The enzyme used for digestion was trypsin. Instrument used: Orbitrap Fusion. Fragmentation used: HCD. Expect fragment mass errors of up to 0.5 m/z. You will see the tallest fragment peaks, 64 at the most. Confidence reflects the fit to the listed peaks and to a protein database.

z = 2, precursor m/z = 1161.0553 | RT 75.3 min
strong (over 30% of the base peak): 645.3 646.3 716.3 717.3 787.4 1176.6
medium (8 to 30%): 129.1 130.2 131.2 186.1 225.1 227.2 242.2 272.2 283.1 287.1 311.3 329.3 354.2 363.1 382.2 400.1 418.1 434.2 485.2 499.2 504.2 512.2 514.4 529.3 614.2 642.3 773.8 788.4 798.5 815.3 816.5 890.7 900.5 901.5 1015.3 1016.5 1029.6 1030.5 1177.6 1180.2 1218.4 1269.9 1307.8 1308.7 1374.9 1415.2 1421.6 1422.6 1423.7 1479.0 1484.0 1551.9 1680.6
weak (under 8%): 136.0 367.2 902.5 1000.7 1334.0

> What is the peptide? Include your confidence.
- IQSALEEENMFEIAAPNASEK (prob. 98%)

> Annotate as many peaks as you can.
| m/z | ion |
|---|---|
| 129.1 | y1-H2O |
| 225.1 | b2-NH3 |
| 242.2 | b2 |
| 311.3 | b3-H2O |
| 329.3 | b3 |
| 363.1 | y3 |
| 382.2 | b4-H2O |
| 400.1 | b4 |
| 434.2 | y4 |
| 642.3 | b6 |
| 645.3 | y6 |
| 646.3 | y6 iso1 |
| 716.3 | y7 |
| 717.3 | y7 iso1 |
| 787.4 | y8 |
| 788.4 | y8 iso1 |
| 900.5 | b8 or y9 |
| 1029.6 | y10 |
| 1176.6 | y11 |
| 1177.6 | y11 iso1 |
| 1421.6 | b12 or y13 |

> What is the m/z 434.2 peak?
m/z 434.2 is y4: the last 4 residues (ASEK), charge 1+.

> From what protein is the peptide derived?
Nuclear pore complex protein (nup107.S, A0A8J0UTW4), residues 313 to 333; number of other genes with the same peptide: 1.

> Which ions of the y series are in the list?
y3, y4, y6, y7, y8, y10 and y11.